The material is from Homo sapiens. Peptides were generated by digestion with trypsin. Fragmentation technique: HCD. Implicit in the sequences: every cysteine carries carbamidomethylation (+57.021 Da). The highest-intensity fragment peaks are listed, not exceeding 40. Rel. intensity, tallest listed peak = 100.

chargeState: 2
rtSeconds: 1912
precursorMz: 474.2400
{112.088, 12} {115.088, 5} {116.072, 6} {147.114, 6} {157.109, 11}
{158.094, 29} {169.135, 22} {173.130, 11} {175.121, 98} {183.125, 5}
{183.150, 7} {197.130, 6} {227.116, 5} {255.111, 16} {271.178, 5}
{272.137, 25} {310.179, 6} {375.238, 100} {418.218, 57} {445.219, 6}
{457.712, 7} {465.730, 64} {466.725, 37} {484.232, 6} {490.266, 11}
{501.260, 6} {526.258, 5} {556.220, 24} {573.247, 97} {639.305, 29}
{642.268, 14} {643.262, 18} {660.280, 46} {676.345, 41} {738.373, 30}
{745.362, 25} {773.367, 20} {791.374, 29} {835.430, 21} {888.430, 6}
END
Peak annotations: [(175.121, "y1 +R"), (375.238, "y3 +SI"), (490.266, "y4 +D"), (676.345, "y5 +W"), (791.374, "y6 +D"), (272.137, "b2 +RD"), (573.247, "b4 +WD"), (660.280, "b5 +S"), (773.367, "b6 +I"), (157.109, "y1-H2O"), (158.094, "y1-NH3"), (271.178, "y2-NH3"), (255.111, "b2-NH3"), (556.220, "b4-NH3"), (642.268, "b5-H2O"), (465.730, "precursor-NH3^2"), (112.088, "R-NH3 immonium")]
Leading candidate: RDWDSIR (confidence 90%)
Mods: none; Elemental formula: C40H62N14O13; Calculated mass: 946.4621 Da; Bond coverage: 6 of 6; From protein: Centriolar and ciliogenesis-associated protein HYLS1 (HYLS1, Q96M11); Protein positions: 221-227; Organism: Homo sapiens; Neutral mass: 946.465 Da